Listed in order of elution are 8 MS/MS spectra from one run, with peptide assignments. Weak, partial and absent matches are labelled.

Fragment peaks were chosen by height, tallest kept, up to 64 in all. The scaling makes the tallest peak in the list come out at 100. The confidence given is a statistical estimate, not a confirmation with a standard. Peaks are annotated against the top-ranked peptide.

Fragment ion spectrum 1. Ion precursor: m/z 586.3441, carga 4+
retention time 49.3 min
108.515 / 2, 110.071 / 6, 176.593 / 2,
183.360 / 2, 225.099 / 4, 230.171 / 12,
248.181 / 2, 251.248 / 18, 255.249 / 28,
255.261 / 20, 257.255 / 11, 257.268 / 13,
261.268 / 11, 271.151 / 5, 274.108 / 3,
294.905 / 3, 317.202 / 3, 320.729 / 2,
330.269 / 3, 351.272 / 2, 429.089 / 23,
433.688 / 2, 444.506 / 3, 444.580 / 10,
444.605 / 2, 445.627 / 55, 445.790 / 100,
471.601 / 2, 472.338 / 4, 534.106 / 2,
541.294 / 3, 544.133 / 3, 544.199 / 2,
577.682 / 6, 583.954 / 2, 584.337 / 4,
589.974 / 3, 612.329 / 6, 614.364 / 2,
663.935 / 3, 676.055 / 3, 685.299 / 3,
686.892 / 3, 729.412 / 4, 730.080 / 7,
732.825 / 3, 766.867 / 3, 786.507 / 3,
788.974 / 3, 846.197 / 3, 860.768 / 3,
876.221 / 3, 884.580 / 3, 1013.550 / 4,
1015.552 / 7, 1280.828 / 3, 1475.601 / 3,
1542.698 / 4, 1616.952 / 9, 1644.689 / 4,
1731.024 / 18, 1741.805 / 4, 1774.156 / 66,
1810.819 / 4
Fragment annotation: no assignments
Putative peptide: no confident match

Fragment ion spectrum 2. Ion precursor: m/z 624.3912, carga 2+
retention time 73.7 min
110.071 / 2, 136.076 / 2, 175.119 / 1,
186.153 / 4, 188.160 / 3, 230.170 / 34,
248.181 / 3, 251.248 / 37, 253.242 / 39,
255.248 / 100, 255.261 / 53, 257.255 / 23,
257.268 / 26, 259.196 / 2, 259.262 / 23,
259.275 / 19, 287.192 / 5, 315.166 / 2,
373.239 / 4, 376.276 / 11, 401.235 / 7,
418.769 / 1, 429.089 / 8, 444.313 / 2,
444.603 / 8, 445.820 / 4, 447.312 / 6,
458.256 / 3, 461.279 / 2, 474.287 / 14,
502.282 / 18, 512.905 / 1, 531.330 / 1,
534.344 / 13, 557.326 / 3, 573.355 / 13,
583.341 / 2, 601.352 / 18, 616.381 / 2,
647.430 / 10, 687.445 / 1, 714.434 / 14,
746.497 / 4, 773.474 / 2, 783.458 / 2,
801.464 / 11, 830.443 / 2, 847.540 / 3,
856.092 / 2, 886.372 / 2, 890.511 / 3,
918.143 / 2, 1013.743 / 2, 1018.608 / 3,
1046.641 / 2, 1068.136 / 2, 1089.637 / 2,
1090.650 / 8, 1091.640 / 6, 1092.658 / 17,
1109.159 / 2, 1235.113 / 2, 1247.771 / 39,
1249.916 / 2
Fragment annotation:
376.276 → y1 +K(tmt)
447.312 → y2 +A
534.344 → y3 +S
647.430 → y4 +L
746.497 → y5 +V
847.540 → y6 +T
287.192 → b1 +(tmt)-G
401.235 → b2 +N
502.282 → b3 +T
601.352 → b4 +V
714.434 → b5 +L
801.464 → b6 +S
583.341 → b4-H2O
783.458 → b6-H2O
259.196 → a1
373.239 → a2
474.287 → a3
573.355 → a4
773.474 → a6
1247.771 → precursor
315.166 → internal NTV
230.170 → whole tag
Putative peptide: (tmt)-GNTVLSAK(tmt) 0.99
Modifications: a TMT 6/10/11-plex tag on the N-terminus and a TMT 6/10/11-plex tag on K8
Chemical formula: C49[13C]8H100N12[15N]2O16
Monoisotopic mass: 1246.7651 Da
Error: +2.2 ppm
Cleavages seen: 7 of 7

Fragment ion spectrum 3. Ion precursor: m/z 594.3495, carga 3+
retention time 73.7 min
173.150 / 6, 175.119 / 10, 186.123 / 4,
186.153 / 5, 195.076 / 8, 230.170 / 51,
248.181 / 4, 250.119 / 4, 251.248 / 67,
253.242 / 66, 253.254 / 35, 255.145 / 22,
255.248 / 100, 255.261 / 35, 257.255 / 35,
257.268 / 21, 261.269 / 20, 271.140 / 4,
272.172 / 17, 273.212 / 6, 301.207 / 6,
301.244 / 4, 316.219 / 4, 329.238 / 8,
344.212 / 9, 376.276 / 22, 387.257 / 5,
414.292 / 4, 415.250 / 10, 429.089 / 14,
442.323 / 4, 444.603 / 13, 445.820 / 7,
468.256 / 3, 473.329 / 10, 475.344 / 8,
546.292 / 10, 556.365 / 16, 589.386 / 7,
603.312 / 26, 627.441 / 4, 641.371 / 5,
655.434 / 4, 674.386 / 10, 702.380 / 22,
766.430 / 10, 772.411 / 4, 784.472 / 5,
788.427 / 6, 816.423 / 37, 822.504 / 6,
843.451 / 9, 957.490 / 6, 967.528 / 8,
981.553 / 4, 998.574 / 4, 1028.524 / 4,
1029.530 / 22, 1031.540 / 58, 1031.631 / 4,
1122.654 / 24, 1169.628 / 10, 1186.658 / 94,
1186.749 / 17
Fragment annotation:
175.119 → y1 +R
272.172 → y2 +P
186.123 → y3++ +V
641.371 → y6 +GVN
772.411 → y7 +M
843.451 → y8 +A
957.490 → y9 +N
255.145 → y2-NH3
468.256 → y4-NH3
230.170 → whole tag
Putative peptide: (tmt)-SFK(tmt)NAMGVNVPR isolated at M+3 0.85
Modifications: a TMT 6/10/11-plex tag on the N-terminus and a TMT 6/10/11-plex tag on K3
Chemical formula: C73[13C]8H134N20[15N]2O20S
Monoisotopic mass: 1777.0075 Da
Cleavages seen: 7 of 11

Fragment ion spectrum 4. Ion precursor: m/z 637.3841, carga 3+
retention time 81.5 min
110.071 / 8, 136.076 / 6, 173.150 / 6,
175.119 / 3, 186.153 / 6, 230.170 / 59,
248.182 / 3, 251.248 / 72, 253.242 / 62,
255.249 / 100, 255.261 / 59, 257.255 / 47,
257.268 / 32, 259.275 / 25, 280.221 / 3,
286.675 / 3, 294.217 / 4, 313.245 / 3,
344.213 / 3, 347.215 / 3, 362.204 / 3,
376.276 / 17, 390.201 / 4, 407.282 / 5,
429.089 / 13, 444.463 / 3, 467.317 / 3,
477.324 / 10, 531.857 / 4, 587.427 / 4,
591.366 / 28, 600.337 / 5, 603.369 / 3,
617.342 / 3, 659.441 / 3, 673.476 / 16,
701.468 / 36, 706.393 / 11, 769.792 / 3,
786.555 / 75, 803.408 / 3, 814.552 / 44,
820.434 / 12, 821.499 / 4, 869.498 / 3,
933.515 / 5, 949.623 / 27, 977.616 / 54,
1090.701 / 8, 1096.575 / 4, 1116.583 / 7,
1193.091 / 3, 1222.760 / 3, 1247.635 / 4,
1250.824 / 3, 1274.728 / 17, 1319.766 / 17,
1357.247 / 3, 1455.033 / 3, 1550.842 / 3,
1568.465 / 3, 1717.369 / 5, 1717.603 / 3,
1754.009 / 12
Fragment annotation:
376.276 → y1 +K(tmt)
477.324 → y2 +T
591.366 → y3 +N
706.393 → y4 +N(deam)
820.434 → y5 +N
933.515 → y6 +I
1096.575 → y7 +Y
587.427 → b1 +(tmt)-K(tmt)
294.217 → b1++
701.468 → b2 +N
814.552 → b3 +L
977.616 → b4 +Y
1090.701 → b5 +I
1319.766 → b7 +NN(deam)
803.408 → y5-NH3
673.476 → a2
786.555 → a3
949.623 → a4
136.076 → imm. Y
230.170 → whole tag
Putative peptide: (tmt)-K(tmt)NLYINN(deam)NTK(tmt) 0.95
Modifications: a TMT 6/10/11-plex tag on the N-terminus, a TMT 6/10/11-plex tag on K1, deamidation on N7 and a TMT 6/10/11-plex tag on K10
Chemical formula: C77[13C]12H147N18[15N]3O24
Monoisotopic mass: 1909.1241 Da
Error: +3.3 ppm
Cleavages seen: 9 of 9
Taxon: Cyprinodon variegatus

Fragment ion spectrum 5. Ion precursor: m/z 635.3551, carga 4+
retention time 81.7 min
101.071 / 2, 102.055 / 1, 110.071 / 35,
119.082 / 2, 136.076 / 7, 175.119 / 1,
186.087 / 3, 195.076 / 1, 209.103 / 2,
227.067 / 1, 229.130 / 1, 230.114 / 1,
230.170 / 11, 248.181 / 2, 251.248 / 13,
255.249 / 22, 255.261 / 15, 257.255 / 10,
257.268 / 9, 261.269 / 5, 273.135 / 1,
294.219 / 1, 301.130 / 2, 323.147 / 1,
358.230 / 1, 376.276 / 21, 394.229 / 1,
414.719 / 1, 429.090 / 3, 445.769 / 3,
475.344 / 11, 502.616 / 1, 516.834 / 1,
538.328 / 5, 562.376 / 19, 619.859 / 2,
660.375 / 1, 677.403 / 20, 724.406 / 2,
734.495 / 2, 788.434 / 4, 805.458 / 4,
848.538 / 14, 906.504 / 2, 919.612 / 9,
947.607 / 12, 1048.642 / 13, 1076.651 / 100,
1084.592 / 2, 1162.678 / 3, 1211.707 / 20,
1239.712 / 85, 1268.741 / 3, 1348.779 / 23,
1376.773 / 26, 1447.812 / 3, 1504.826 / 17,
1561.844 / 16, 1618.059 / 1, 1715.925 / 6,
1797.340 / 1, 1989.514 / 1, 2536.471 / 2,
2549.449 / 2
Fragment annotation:
376.276 → y1 +K(tmt)
475.344 → y2 +V
562.376 → y3 +S
677.403 → y4 +N(deam)
805.458 → y5 +Q
906.504 → y6 +T
294.219 → b1++ +(tmt)-K(tmt)
734.495 → b2 +F
848.538 → b3 +N
947.607 → b4 +V
1076.651 → b5 +E
1239.712 → b6 +Y
1376.773 → b7 +H
1447.812 → b8 +A
724.406 → b8++
1504.826 → b9 +G
1561.844 → b10 +G
660.375 → y4-NH3
788.434 → y5-NH3
394.229 → y5-H2O++
1715.925 → b12-H2O
919.612 → a4
1348.779 → a7
186.087 → internal AGG
209.103 → internal HA
230.114 → internal TQ
273.135 → internal YH-CO
301.130 → internal YH
323.147 → internal HAGG
101.071 → imm. Q
102.055 → imm. E
110.071 → imm. H
136.076 → imm. Y
230.170 → whole tag
Putative peptide: (tmt)-K(tmt)FNVEYHAGGATQN(deam)SVK(tmt) 0.99
Modifications: a TMT 6/10/11-plex tag on the N-terminus, a TMT 6/10/11-plex tag on K1, deamidation on N14 and a TMT 6/10/11-plex tag on K17
Chemical formula: C105[13C]12H183N26[15N]3O33
Monoisotopic mass: 2537.3847 Da
Error: +2.6 ppm
Cleavages seen: 16 of 16

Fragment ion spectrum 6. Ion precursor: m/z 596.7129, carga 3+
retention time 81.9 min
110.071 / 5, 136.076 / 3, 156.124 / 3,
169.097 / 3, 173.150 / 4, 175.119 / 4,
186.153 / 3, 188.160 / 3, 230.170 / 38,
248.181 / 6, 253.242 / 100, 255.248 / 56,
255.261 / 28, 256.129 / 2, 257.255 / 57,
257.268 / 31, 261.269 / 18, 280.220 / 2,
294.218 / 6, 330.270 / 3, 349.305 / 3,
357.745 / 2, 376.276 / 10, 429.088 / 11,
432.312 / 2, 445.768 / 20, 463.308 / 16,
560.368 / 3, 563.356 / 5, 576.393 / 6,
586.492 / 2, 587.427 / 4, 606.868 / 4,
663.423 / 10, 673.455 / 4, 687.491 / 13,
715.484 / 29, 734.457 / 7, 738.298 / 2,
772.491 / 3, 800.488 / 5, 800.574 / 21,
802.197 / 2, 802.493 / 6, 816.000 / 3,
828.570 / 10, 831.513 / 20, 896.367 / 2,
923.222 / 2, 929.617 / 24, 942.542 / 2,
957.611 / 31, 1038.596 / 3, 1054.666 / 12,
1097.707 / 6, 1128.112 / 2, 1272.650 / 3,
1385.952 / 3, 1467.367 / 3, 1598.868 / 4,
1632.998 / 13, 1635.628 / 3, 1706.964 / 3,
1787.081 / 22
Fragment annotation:
376.276 → y1 +K(tmt)
463.308 → y2 +S
576.393 → y3 +L
663.423 → y4 +S
734.457 → y5 +A
831.513 → y6 +P
587.427 → b1 +(tmt)-K(tmt)
294.218 → b1++
715.484 → b2 +Q
828.570 → b3 +L
957.611 → b4 +E
1054.666 → b5 +P
563.356 → b6++ +A
606.868 → b7++ +S
942.542 → y7-H2O
687.491 → a2
800.574 → a3
929.617 → a4
256.129 → internal PAS
230.170 → whole tag
Putative peptide: (tmt)-K(tmt)QLEPASLSK(tmt) 0.99
Modifications: a TMT 6/10/11-plex tag on the N-terminus, a TMT 6/10/11-plex tag on K1 and a TMT 6/10/11-plex tag on K10
Chemical formula: C72[13C]12H145N16[15N]3O22
Monoisotopic mass: 1787.1125 Da
Error: +2.4 ppm
Cleavages seen: 9 of 9
Taxon: Cyprinodon variegatus

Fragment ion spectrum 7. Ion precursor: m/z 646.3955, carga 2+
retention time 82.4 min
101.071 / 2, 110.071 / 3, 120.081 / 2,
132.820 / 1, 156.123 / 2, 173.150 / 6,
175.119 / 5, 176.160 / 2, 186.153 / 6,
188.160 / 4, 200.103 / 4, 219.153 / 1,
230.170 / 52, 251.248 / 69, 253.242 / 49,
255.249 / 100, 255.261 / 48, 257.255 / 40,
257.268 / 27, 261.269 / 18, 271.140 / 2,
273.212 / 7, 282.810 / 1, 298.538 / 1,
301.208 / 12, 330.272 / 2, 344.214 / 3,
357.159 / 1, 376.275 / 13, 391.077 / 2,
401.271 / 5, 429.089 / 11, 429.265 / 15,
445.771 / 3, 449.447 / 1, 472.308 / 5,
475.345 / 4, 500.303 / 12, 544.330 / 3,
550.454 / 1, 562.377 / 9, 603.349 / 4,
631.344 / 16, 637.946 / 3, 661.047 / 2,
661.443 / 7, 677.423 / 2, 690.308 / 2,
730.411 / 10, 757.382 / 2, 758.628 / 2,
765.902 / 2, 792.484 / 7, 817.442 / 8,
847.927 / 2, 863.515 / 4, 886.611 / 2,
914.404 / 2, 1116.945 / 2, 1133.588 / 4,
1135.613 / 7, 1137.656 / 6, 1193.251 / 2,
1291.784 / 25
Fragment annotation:
376.275 → y1 +K(tmt)
475.345 → y2 +V
562.377 → y3 +S
661.443 → y4 +V
792.484 → y5 +M
863.515 → y6 +A
301.208 → b1 +(tmt)-A
429.265 → b2 +Q
500.303 → b3 +A
631.344 → b4 +M
730.411 → b5 +V
817.442 → b6 +S
273.212 → a1
401.271 → a2
472.308 → a3
603.349 → a4
1291.784 → precursor
101.071 → imm. Q
230.170 → whole tag
Putative peptide: (tmt)-AQAMVSVK(tmt) 0.99
Modifications: a TMT 6/10/11-plex tag on the N-terminus and a TMT 6/10/11-plex tag on K8
Chemical formula: C51[13C]8H104N12[15N]2O15S
Monoisotopic mass: 1290.7735 Da
Error: +2.3 ppm
Cleavages seen: 7 of 7
Taxon: Cyprinodon variegatus

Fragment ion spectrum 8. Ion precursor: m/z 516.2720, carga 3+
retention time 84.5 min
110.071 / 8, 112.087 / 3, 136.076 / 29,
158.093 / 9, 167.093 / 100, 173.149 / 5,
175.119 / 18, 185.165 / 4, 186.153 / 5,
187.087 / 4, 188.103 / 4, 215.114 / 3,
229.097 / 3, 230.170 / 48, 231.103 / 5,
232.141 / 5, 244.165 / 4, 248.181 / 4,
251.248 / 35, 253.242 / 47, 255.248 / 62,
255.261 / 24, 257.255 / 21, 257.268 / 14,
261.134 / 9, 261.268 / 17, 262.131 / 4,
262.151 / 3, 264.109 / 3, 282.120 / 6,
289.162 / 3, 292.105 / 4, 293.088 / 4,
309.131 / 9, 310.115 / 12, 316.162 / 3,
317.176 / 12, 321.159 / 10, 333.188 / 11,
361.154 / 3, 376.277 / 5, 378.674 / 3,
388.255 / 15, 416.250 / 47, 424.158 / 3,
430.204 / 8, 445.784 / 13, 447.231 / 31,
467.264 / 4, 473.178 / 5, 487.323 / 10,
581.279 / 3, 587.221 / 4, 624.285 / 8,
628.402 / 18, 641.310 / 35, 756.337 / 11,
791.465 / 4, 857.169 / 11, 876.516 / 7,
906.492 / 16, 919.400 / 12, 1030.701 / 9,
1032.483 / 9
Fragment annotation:
175.119 → y1 +R
232.141 → y2 +G
333.188 → y3 +T
447.231 → y4 +N
641.310 → y5 +H(cam)
321.159 → y5++
756.337 → y6 +D
378.674 → y6++
919.400 → y7 +Y
1032.483 → y8 +I
416.250 → b1 +(tmt)-W
628.402 → b3 +VI
791.465 → b4 +Y
906.492 → b5 +D
158.093 → y1-NH3
215.114 → y2-NH3
316.162 → y3-NH3
430.204 → y4-NH3
624.285 → y5-NH3
388.255 → a1
487.323 → a2
424.158 → internal DH(cam)N
473.178 → internal YDH(cam)
587.221 → internal YDH(cam)N
110.071 → imm. H
112.087 → imm. R-NH3
136.076 → imm. Y
230.170 → whole tag
Putative peptide: (tmt)-WVIYDH(cam)NTGR 0.90
Modifications: a TMT 6/10/11-plex tag on the N-terminus and carbamidomethylation on H6
Chemical formula: C67[13C]4H104N19[15N]O19
Monoisotopic mass: 1545.7891 Da
Error: +3.3 ppm
Cleavages seen: 9 of 9
Taxon: Cyprinodon variegatus

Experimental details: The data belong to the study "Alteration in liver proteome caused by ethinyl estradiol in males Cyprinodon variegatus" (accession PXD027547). Source organism: Cyprinodon variegatus. The sample: run type: fraction series; material: liver; sex: male; TMT mix: 5 ethinyl estradiol 100 ng/L pools and 5 solvent control (DMSO) pools; time: 7 days exposure. The digestion used trypsin. What were the spectra measured on? LTQ Orbitrap Elite.